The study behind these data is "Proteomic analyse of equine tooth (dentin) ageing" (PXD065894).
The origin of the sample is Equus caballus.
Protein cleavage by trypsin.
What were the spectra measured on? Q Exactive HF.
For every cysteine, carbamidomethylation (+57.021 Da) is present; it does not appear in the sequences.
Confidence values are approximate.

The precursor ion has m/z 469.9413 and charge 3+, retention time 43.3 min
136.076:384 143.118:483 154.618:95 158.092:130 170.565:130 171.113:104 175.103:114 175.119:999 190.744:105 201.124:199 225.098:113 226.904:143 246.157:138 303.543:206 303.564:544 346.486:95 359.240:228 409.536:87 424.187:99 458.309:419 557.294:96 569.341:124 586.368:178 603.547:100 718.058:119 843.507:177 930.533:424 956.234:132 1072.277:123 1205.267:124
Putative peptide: VAGLHSGSLQVLAR
Reliability: 99%
Other contenders: nothing close
Share of listed intensity explained: 58%
Bond coverage: 8 of 13
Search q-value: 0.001
Species: Equus caballus
Assignments:
  143.118 a2
  158.092 y1-NH3
  171.113 b2
  175.119 y1
  201.124 internal-SL
  225.098 internal-HS
  246.157 y2
  359.240 y3
  458.309 y4
  569.341 y5-NH3
  586.368 y5
  843.507 y8
  930.533 y9